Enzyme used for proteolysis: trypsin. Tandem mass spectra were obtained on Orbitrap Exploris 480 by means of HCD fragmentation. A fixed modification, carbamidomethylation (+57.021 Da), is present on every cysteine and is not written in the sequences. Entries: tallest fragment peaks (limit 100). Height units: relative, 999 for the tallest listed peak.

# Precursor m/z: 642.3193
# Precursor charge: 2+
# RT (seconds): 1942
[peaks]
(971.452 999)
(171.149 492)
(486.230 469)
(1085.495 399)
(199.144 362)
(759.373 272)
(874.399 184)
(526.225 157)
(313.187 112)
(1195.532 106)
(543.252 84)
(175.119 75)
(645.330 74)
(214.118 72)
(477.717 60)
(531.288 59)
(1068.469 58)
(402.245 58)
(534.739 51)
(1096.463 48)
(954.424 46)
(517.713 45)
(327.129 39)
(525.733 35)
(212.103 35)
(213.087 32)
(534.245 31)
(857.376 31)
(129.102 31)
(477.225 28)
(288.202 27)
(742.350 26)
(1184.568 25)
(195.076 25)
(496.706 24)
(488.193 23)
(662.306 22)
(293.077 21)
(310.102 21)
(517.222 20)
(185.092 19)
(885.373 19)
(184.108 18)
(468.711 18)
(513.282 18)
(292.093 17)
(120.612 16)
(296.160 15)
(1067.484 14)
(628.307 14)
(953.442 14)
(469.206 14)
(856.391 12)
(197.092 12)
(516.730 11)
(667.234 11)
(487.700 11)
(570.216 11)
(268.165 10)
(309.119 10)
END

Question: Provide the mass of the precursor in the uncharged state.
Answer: 1282.624 Da, obtained as 2 × (m/z − 1.00728).

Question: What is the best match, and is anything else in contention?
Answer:
1) VVNPDNNENLR - near certain

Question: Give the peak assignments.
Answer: 171.149 = a(2), 175.119 = y(1), 184.108 = internal-NP-CO, 185.092 = internal-PD-CO, 199.144 = b(2), 212.103 = internal-NP, 213.087 = internal-PD, 214.118 = internal-VN, 288.202 = y(2), 296.160 = b(3)-NH3, 313.187 = b(3), 327.129 = internal-NPD, 402.245 = y(3), 477.225 = y(8)-H2O²⁺, 477.717 = y(8)-NH3²⁺, 486.230 = y(8)²⁺, 513.282 = y(4)-H2O, 531.288 = y(4), 534.245 = y(9)-H2O²⁺, 534.739 = y(9)-NH3²⁺, 543.252 = y(9)²⁺, 570.216 = internal-PDNNE, 628.307 = y(5)-NH3, 645.330 = y(5), 742.350 = y(6)-NH3, 759.373 = y(6), 856.391 = y(7)-H2O, 857.376 = y(7)-NH3, 874.399 = y(7), 953.442 = y(8)-H2O, 954.424 = y(8)-NH3, 971.452 = y(8), 1067.484 = y(9)-H2O, 1068.469 = y(9)-NH3, 1085.495 = y(9), 1184.568 = y(10)

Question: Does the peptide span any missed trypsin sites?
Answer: No missed cleavages.

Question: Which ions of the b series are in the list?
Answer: b2 and b3.

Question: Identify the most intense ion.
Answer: Ion: y(8). m/z: 971.452. Corresponds to the last 8 residues (PDNNENLR), charge 1+.

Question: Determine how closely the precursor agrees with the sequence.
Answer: Theory gives m/z 642.3206; the error is then -2.0 ppm.